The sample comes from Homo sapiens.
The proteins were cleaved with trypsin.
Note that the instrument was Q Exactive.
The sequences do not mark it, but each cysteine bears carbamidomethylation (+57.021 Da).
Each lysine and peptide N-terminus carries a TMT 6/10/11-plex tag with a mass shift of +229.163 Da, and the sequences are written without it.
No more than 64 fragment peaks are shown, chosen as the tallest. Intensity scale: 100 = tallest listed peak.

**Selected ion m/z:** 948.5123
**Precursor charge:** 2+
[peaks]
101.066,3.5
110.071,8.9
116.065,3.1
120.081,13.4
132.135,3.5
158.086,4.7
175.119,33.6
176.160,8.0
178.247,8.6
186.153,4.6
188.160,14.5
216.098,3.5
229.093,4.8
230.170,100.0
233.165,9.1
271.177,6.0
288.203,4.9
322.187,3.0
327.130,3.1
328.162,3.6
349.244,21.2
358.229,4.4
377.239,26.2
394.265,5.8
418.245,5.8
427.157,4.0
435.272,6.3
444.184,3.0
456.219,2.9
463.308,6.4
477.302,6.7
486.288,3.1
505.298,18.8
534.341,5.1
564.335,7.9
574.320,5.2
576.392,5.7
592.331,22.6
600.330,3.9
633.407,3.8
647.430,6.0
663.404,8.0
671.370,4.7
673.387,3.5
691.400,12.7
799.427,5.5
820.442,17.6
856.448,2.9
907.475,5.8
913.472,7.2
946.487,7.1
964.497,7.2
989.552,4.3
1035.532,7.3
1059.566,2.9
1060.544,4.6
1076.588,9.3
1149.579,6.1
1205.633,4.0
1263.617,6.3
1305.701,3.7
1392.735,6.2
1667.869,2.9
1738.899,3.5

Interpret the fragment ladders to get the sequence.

Precursor m/z = 948.5123, charge = 2+, neutral mass = 1895.010 Da.

The y-ion series, read from the C-terminus, with a start of 19.018 (water plus a proton):
y1 175.119: +156.101 = R
y2 288.203: +113.084 = L/I
y3 435.272: +147.069 = F
y4 534.341: +99.069 = V
y5 633.407: +99.066 = V
y ion 989.552: +356.145 = a gap that this step does not resolve
y ion 1076.588: +87.036 = S
y ion 1205.633: +129.045 = E
Last y ion to whole peptide (MH+): 690.38 = a gap that this step does not resolve

b ions in order from the N-terminus, measured from a proton (1.007):
b1 377.239: +376.232 = F with the terminal +229.16
b2 505.298: +128.059 = Q
b3 592.331: +87.033 = S
b4 691.400: +99.069 = V
b5 820.442: +129.042 = E
b6 907.475: +87.033 = S
b7 964.497: +57.022 = G
b8 1035.532: +71.035 = A
b9 1149.579: +114.047 = N
b10 1263.617: +114.038 = N

FQSVESGANNVVFIR, calculated mass 1895.010 Da, is the peptide that was matched. The ladders do not distinguish L from I.

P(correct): 99%
Fragment ions:
- imm(F), 120.08
- y(1), 175.12
- int QS, 216.10
- int NN, 229.09
- intact tag, 230.17
- y(2)-17, 271.18
- y(2), 288.20
- int NNV, 328.16
- a(1), 349.24
- b(1), 377.24
- y(3)-17, 418.25
- y(3), 435.27
- a(2), 477.30
- b(2), 505.30
- y(4), 534.34
- a(3), 564.34
- b(3)-18, 574.32
- b(3), 592.33
- y(5), 633.41
- a(4), 663.40
- b(4)-18, 673.39
- b(4), 691.40
- b(5), 820.44
- b(6), 907.48
- b(7)-18, 946.49
- b(7), 964.50
- y(9), 989.55
- b(8), 1035.53
- y(10)-17, 1059.57
- y(10), 1076.59
- b(9), 1149.58
- y(11), 1205.63
- b(10), 1263.62